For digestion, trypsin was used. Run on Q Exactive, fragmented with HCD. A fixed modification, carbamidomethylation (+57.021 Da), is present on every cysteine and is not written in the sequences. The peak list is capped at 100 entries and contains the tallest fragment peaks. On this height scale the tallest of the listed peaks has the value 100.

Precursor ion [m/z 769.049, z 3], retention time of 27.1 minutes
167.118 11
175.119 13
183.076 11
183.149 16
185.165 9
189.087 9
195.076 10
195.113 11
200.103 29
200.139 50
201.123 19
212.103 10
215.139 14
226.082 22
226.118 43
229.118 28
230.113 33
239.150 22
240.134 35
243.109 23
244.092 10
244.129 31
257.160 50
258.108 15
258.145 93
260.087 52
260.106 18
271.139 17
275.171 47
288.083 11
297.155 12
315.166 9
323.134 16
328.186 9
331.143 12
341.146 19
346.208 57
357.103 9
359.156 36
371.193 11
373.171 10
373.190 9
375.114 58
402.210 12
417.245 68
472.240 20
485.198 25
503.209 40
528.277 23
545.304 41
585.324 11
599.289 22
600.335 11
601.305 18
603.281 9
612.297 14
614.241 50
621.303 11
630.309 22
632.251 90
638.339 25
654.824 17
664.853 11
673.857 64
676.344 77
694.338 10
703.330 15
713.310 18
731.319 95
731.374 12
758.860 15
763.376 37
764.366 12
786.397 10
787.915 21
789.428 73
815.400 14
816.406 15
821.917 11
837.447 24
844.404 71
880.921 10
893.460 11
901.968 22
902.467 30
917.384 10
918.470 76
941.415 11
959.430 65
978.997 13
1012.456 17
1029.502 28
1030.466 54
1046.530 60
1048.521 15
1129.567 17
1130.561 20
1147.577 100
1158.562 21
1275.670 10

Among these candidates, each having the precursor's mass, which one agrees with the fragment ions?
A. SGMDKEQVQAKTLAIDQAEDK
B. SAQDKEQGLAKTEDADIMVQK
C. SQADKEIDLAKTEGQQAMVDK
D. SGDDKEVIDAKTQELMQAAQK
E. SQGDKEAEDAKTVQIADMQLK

Option D.

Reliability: almost certain
Annotation: y10 at 1147.58, b7 at 731.32, y2-NH3 at 258.15, b6 at 632.25, y6 at 676.34, y8 at 918.47, y7 at 789.43, b8 at 844.40, y4 at 417.25, b9 at 959.43, y12²⁺ at 673.86, y9 at 1046.53, b4 at 375.11, y3 at 346.21, b10 at 1030.47, b3 at 260.09, b6-H2O at 614.24, y2-H2O at 257.16, AK internal at 200.14, y2 at 275.17, y5 at 545.30, b5 at 503.21, precursor-NH3³⁺ at 763.38, DDK internal at 359.16, TQ internal at 230.11, DK internal at 244.13, y16²⁺+i at 902.47, QA internal at 200.10, EV internal at 229.12, y9-NH3 at 1029.50, b5-H2O at 485.20, y11²⁺ at 638.34, y15²⁺ at 837.45, y5-NH3 at 528.28, b12²⁺ at 630.31, y16²⁺ at 901.97, b11 at 1158.56, y14²⁺ at 787.92, DKEV internal at 472.24, a11 at 1130.56, EV-CO internal at 201.12, b7-H2O at 713.31, MQ internal at 260.11, QAA internal at 271.14, b10-H2O at 1012.46, y10-H2O at 1129.57, b14²⁺ at 758.86, QE internal at 258.11, a8 at 816.41, a7 at 703.33, b15²⁺ at 815.40, y13²⁺ at 731.37, MQA internal at 331.14, b9-H2O at 941.42, b12-H2O²⁺ at 621.30, y16-NH3²⁺ at 893.46, y12-H2O²⁺ at 664.85, QEL internal at 371.19, GDD internal at 288.08, b13²⁺ at 694.34, TQ-H2O internal at 212.10, y11 at 1275.67, DKE internal at 373.17, b16²⁺ at 880.92, DAK internal at 315.17, b4-H2O at 357.10, VID internal at 328.19, LMQ internal at 373.19